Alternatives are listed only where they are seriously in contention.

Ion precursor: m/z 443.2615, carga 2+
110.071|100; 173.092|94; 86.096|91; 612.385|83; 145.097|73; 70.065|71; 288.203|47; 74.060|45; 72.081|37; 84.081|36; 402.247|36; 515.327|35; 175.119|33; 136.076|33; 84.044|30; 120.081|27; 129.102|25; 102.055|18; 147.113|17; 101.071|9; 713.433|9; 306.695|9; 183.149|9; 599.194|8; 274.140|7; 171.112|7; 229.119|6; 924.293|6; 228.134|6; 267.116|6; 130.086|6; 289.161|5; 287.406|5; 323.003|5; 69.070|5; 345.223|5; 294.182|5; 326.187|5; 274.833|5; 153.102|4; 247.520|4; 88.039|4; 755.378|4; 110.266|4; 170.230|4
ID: TATPLLNR - 0.99
Formula: C38H68N12O12
Precursor mass error: +0.5 ppm
Bond coverage: 6 of 7
Observed mass: 884.508 Da
Order not fixed by the main ion series: T1-A2
Matched peaks:
110.071|100 = unassigned; 173.092|94 = b2; 86.096|91 = immonium L/I; 612.385|83 = y5; 145.097|73 = a2; 70.065|71 = immonium P; 288.203|47 = unassigned; 74.060|45 = a1; 72.081|37 = unassigned; 84.081|36 = unassigned; 402.247|36 = y3; 515.327|35 = y4; 175.119|33 = y1; 136.076|33 = unassigned; 84.044|30 = unassigned; 120.081|27 = unassigned; 129.102|25 = unassigned; 102.055|18 = unassigned; 147.113|17 = unassigned; 101.071|9 = unassigned; 713.433|9 = y6; 306.695|9 = y5++; 183.149|9 = unassigned; 599.194|8 = unassigned; 274.140|7 = b3; 171.112|7 = unassigned; 229.119|6 = unassigned; 924.293|6 = unassigned; 228.134|6 = internal LN; 267.116|6 = unassigned; 130.086|6 = unassigned; 289.161|5 = y2; 287.406|5 = unassigned; 323.003|5 = unassigned; 69.070|5 = unassigned; 345.223|5 = unassigned; 294.182|5 = unassigned; 326.187|5 = unassigned; 274.833|5 = unassigned; 153.102|4 = unassigned; 247.520|4 = unassigned; 88.039|4 = unassigned; 755.378|4 = unassigned; 110.266|4 = unassigned; 170.230|4 = unassigned

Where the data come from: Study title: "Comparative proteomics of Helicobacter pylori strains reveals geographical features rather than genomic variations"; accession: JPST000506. Sample conditions: organism: Helicobacter pylori. Digest: trypsin.